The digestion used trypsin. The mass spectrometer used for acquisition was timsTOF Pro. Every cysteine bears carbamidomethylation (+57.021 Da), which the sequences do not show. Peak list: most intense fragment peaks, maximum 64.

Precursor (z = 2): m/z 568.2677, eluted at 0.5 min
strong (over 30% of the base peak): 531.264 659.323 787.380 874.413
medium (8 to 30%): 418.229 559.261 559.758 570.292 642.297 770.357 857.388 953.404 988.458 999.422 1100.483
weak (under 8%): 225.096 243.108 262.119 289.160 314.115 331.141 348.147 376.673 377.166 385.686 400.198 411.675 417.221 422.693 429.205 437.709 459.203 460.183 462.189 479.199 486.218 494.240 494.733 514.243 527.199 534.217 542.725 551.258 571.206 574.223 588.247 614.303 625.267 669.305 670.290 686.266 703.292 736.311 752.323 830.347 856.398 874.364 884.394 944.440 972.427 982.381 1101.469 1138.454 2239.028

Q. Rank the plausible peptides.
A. FNSQQNQNR (almost certain)

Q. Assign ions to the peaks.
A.
m/z 289.160: y2
m/z 417.221: y3
m/z 531.264: y4
m/z 659.323: y5
m/z 787.380: y6
m/z 874.413: y7
m/z 437.709: y7++
m/z 988.458: y8
m/z 494.733: y8++
m/z 262.119: b2
m/z 400.198: y3-NH3
m/z 514.243: y4-NH3
m/z 642.297: y5-NH3
m/z 770.357: y6-NH3
m/z 856.398: y7-H2O
m/z 857.388: y7-NH3
m/z 486.218: y8-NH3++
m/z 331.141: b3-H2O
m/z 459.203: b4-H2O
m/z 460.183: b4-NH3
m/z 588.247: b5-NH3
m/z 830.347: b7-NH3
m/z 559.261: precursor-H2O++
m/z 559.758: precursor-NH3++
m/z 243.108: QN internal